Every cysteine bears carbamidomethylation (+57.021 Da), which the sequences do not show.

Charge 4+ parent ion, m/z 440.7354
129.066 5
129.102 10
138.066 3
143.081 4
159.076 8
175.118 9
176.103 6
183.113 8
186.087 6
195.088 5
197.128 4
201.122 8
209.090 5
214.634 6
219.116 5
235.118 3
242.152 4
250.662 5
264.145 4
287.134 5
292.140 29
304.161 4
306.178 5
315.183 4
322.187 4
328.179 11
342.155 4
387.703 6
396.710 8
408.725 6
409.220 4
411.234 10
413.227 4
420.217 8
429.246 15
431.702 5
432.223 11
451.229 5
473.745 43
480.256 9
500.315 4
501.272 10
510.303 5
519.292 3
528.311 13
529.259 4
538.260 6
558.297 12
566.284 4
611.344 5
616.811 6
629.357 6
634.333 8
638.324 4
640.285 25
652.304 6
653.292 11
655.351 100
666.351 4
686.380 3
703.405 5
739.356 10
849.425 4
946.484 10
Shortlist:
#1 KVNSVTGQPGHPGPATGR 99%
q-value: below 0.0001 | Taxon: Amycolatopsis mediterranei | Observed mass: 1758.912 Da
Marked peaks:
  159.076 internal TG
  175.118 y1
  183.113 internal VT-H2O
  186.087 internal GQ
  195.088 internal GH
  201.122 internal VT
  235.118 internal HP
  287.134 internal TGQ
  292.140 internal PGH
  306.178 b6-H2O²⁺
  315.183 b6²⁺
  328.179 y7²⁺
  387.703 y8-H2O²⁺
  396.710 y8²⁺
  411.234 b4-H2O
  429.246 b4
  473.745 y10²⁺
  500.315 a5
  501.272 y5
  510.303 b5-H2O
  528.311 b5
  529.259 y11-NH3²⁺
  558.297 y6
  566.284 y12²⁺
  611.344 b6-H2O
  616.811 y13²⁺
  629.357 b6
  638.324 y7-NH3
  655.351 y7
  666.351 y14²⁺
  686.380 b7
  849.425 y9
  946.484 y10

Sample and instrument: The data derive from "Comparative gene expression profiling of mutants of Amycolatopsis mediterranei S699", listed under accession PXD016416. The biological source of the sample is Amycolatopsis mediterranei S699. Protein cleavage by trypsin. Source instrument: Q Exactive.